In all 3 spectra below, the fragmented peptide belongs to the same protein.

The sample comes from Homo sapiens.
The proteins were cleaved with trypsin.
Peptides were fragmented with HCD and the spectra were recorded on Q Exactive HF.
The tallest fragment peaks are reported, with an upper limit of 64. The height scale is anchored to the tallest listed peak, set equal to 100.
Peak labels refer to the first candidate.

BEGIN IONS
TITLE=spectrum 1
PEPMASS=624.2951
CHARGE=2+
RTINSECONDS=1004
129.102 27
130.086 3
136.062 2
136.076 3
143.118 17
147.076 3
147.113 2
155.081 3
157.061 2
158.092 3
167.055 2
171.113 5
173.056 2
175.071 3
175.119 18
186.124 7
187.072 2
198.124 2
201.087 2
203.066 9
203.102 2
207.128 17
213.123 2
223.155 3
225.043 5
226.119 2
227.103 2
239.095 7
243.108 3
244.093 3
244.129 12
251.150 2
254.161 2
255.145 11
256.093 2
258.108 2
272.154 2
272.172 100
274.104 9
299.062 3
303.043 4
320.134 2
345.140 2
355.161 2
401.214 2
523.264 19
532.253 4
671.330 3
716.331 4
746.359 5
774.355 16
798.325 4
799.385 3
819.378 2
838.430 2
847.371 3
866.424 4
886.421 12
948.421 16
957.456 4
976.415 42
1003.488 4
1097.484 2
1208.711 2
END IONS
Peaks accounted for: y1 +R 175.119, y2 +P 272.172, y3 +E 401.214, y4 +M 532.253, y9(2+) 523.264, b2 +SD 203.066, b3 +A 274.104, b4 +A 345.140, b7 +SQR 716.331, b8 +M 847.371, b9 +E 976.415, y1-NH3 158.092, y2-H2O 254.161, y2-NH3 255.145, y5-NH3 671.330, y6-NH3 799.385, y7-NH3 886.421, y8-NH3 957.456, b3-H2O 256.093, a2 175.071, a8 819.378, a9 948.421, DA internal 187.072, EP internal 227.103, DAA internal 258.108
Best hit: SDAASQRMEPR
Est. probability: 0.99

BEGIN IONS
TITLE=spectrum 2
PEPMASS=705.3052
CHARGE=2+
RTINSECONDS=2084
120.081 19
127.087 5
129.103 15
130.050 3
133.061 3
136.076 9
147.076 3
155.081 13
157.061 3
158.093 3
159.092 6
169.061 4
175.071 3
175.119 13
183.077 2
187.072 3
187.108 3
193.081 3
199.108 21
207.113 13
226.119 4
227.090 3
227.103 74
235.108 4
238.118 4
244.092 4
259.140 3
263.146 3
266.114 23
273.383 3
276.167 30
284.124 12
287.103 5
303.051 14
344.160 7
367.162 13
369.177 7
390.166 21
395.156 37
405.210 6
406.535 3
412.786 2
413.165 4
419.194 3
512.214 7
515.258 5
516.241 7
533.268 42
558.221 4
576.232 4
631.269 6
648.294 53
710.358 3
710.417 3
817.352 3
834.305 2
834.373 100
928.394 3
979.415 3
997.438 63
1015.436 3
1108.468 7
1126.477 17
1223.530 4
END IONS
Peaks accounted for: y1 +R 175.119, y2 +T 276.167, y3 +E 405.210, y4 +Q 533.268, y5 +D 648.294, y6 +W 834.373, y7 +Y 997.438, y8 +E 1126.477, y9 +P 1223.530, b2 +EG 187.072, b3 +P 284.124, b4 +E 413.165, b5 +Y 576.232, y1-NH3 158.093, y2-NH3 259.140, y4-H2O 515.258, y4-NH3 516.241, y5-NH3 631.269, y6-NH3 817.352, y8-H2O 1108.468, b2-H2O 169.061, b3-H2O 266.114, b4-H2O 395.156, b5-H2O 558.221, GP-CO internal 127.087, GP internal 155.081, PE-CO internal 199.108, PE internal 227.103, DQ internal 244.092, PEY internal 390.166, imm Y 136.076, imm W 159.092
Best hit: EGPEYWDQETR
Est. probability: 0.99

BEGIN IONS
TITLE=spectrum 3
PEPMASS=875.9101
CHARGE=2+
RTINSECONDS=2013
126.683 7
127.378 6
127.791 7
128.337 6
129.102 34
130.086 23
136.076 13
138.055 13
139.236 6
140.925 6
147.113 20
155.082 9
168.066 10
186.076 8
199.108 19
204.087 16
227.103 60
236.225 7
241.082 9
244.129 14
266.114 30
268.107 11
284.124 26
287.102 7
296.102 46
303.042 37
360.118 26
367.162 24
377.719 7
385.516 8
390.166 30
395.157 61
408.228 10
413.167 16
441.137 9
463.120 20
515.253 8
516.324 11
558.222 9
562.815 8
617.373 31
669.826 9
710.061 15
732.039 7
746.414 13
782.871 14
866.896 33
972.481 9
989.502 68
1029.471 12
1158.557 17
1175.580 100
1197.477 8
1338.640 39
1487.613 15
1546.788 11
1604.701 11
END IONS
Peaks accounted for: y1 +K 147.113, y4 +RNV 516.324, y5 +T 617.373, y6 +E 746.414, y8 +DQ 989.502, y9 +W 1175.580, y10 +Y 1338.640, y10(2+) 669.826, y12(2+) +PE 782.871, b3 +EGP 284.124, b4 +E 413.167, b13 1604.701, y1-H2O 129.102, y1-NH3 130.086, y8-NH3 972.481, y9-NH3 1158.557, b3-H2O 266.114, b4-H2O 395.157, b5-H2O 558.222, b12-H2O 1487.613, precursor-H2O(2+) 866.896, GP internal 155.082, PE-CO internal 199.108, PE internal 227.103, PEY internal 390.166, imm Y 136.076
Best hit: EGPEYWDQETRNVK
Est. probability: 0.99

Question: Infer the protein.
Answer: HLA class I histocompatibility antigen, A alpha chain (HLA-A, P04439).

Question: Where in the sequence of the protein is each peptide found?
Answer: SDAASQRMEPR (62-72), EGPEYWDQETR (79-89), EGPEYWDQETRNVK (79-92).

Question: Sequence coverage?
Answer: Sequence coverage is 7% (25 of 365 residues).